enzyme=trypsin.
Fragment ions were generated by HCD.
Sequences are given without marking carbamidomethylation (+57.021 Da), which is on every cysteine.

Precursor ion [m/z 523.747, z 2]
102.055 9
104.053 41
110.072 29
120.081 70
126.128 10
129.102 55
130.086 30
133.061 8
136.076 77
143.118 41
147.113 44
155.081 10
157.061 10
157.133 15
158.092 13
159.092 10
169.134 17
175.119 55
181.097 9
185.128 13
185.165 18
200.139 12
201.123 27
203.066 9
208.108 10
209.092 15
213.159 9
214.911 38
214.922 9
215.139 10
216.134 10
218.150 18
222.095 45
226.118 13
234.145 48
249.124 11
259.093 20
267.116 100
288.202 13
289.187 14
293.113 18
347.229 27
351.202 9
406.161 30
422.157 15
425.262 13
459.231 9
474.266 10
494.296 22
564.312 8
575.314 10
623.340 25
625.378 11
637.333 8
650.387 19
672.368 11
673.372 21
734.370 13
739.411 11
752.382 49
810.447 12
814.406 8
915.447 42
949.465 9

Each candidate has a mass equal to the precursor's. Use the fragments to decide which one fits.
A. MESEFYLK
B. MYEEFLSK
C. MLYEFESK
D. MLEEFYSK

B
Matching the b and y ions to the spectrum gives 2 for A, 7 for B, 3 for C and 3 for D.

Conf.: firm
Annotated peaks:
- 102.055: imm. E
- 104.053: imm. M
- 120.081: imm. F
- 129.102: y1-H2O
- 130.086: y1-NH3
- 136.076: imm. Y
- 147.113: y1
- 201.123: internal-LS
- 216.134: y2-H2O
- 234.145: y2
- 259.093: internal-EE
- 267.116: a2
- 293.113: internal-YE
- 347.229: y3
- 406.161: internal-EEF
- 422.157: internal-YEE
- 494.296: y4
- 623.340: y5
- 734.370: y6-H2O
- 752.382: y6
- 915.447: y7